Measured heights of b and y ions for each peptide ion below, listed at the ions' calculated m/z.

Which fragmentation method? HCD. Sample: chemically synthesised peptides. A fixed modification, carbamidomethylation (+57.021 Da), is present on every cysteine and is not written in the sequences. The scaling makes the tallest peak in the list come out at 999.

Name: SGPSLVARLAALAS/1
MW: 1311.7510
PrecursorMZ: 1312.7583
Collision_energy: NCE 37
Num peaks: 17
242.114 225 b3+
329.146 287 b4+
442.230 662 b5+
541.298 425 b6+
612.335 200 b7+
701.430 137 y7+
768.436 762 b8+
772.468 125 y8+
871.536 112 y9+
881.520 87 b9+
952.557 75 b10+
984.620 100 y10+
1023.595 125 b11+
1136.679 225 b12+
1168.705 87 y12+
1207.716 400 b13+
1225.726 999 y13+

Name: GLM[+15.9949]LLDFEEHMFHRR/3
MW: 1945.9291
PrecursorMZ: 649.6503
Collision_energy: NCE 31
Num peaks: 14
171.113 539 b2+
175.119 400 y1+
318.148 360 b3+
431.232 90 b4+
442.227 120 y6++
468.279 30 y3+
506.748 100 y7++
571.270 60 y8++
644.804 549 y9++
702.317 739 y10++
746.388 30 y5+
758.859 959 y11++
815.401 999 y12++
888.919 879 y13++

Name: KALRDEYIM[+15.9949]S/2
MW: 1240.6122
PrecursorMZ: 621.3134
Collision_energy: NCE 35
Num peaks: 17
106.050 40 y1+
200.139 30 b2+
253.085 999 y2+
292.679 20 b5++
313.223 20 b3+
357.201 90 b6++
366.169 100 y3+
438.732 470 b7++
469.325 80 b4+
495.274 410 b8++
568.792 130 b9++
584.352 130 b5+
713.394 320 b6+
876.457 619 b7+
989.541 440 b8+
1042.487 40 y8+
1113.525 50 y9+

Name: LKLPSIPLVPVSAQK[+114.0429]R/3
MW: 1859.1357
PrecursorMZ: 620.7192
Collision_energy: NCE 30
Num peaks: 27
175.119 40 y1+
242.186 80 b2+
270.181 50 b5++
352.196 20 y5++
355.270 70 b3+
375.250 80 b7++
417.257 20 y2+
431.792 40 b8++
450.257 739 y7++
481.326 30 b9++
499.791 60 y8++
539.355 20 b5+
545.315 60 y3+
579.386 30 b11++
604.859 70 y10++
616.353 70 y4+
652.439 110 b6+
703.385 440 y5+
749.492 20 b7+
753.444 70 y13++
802.453 100 y6+
809.986 40 y14++
862.576 250 b8+
899.506 999 y7+
961.644 220 b9+
998.574 30 y8+
1208.711 90 y10+

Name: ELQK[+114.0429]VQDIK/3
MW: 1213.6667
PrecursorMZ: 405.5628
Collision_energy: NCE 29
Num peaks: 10
147.113 659 y1+
243.134 70 b2+
260.197 999 y2+
301.679 20 y5++
371.193 70 b3+
375.224 290 y3+
422.748 50 y6++
503.282 619 y4+
602.351 380 y5+
844.489 20 y6+